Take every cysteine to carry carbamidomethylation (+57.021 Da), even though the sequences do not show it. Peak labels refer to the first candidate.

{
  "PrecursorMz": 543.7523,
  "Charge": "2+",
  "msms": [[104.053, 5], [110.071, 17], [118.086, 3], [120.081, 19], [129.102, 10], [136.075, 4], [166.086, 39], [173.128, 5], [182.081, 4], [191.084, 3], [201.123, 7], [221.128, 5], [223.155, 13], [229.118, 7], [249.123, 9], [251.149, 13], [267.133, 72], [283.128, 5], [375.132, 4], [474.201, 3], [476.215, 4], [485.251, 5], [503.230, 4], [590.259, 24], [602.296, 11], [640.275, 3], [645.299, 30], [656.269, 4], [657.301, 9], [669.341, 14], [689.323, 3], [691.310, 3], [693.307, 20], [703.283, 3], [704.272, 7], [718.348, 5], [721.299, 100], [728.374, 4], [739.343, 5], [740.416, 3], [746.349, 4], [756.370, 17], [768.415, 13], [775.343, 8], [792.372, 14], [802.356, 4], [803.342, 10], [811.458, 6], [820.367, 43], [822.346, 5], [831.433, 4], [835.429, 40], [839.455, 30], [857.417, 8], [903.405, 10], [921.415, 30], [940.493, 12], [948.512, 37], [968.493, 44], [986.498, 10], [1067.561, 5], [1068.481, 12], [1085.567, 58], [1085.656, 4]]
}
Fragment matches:
166.09 y1
267.13 y2
476.22 b4
590.26 b5
721.30 b6
820.37 b7
921.42 b8
249.12 y2-H2O
657.30 b6-CH4SO
703.28 b6-H2O
704.27 b6-NH3
756.37 b7-CH4SO
802.36 b7-H2O
803.34 b7-NH3
857.42 b8-CH4SO
903.41 b8-H2O
191.08 a2
693.31 a6
792.37 a7
173.13 internal VT-CO
201.12 internal VT
375.13 internal ENM
474.20 internal ENMV
503.23 internal KENM
104.05 M immonium
120.08 F immonium
Assignment: M(ox)AKENMVTF (0.98)
Modified residues: oxidation on M1; Error: +1.4 ppm; Cleavages seen: 5 of 8; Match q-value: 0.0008; Protein match: Phospholipid phosphatase-related protein type 3 (PLPPR3, Q6T4P5); Residues: 365-373; Observed mass: 1085.490 Da; Order taken from the database: M1-E4

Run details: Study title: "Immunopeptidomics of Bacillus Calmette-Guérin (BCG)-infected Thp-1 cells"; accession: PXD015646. Recorded for this sample: organism: Homo sapiens infected with Mycobacterium bovis BCG; strain: THP-1; material: macrophage-like cells (PMA-differentiated); treatment: infection with BCG-GFP; extract: HLA class I-bound peptides (W6/32 immunoprecipitation); fraction: pooled odd HPLC fractions. Note that the peptides were measured with no protease digestion. For these measurements the instrument was Orbitrap Fusion Lumos.